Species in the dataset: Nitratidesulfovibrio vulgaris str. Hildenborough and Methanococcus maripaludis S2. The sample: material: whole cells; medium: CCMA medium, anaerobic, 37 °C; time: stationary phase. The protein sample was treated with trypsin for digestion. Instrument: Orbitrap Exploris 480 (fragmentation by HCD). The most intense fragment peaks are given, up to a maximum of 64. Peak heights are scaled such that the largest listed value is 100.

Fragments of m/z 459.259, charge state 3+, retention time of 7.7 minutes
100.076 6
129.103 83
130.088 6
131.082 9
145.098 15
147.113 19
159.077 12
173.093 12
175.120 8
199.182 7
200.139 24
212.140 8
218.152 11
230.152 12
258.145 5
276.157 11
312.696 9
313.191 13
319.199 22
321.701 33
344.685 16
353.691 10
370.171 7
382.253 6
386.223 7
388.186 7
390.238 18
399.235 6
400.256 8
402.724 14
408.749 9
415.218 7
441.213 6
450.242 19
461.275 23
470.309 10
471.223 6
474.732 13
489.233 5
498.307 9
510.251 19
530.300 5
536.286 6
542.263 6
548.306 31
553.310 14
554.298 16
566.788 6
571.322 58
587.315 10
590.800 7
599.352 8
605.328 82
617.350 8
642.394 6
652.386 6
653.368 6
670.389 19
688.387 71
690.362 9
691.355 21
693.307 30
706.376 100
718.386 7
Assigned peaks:
ion	m/z
y1	147.11
y2	218.15
y3	319.20
y4	390.24
y5	461.28
y6	548.31
y7	605.33
y8	706.38
y8²⁺	353.69
b2	173.09
b4	400.26
b6	571.32
b7	670.39
b8²⁺	386.22
y1-H2O	129.10
y1-NH3	130.09
y2-H2O	200.14
y6-H2O	530.30
y7-H2O	587.32
y8-H2O²⁺	344.69
b6-H2O	553.31
b6-NH3	554.30
b7-H2O	652.39
b7-NH3	653.37
a2	145.10
a7	642.39
precursor²⁺	688.39
int TG-CO	131.08
int TG	159.08
int TK-H2O	212.14
int TK	230.15
int GVT	258.15
int KVNG	399.24
Candidates, best first:
#1 ATKVNGVTGSAATAK [confident, 99%]
Formula: C57H102N18O21; Explained intensity: 69%; Bonds covered: 11 of 14; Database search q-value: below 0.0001; Protein match: Phosphate-binding protein (pstS, Q728X5); Residues: 209-223; Taxon: Nitratidesulfovibrio vulgaris; Order taken from the database: A1-T2, K3-V4, N5-G6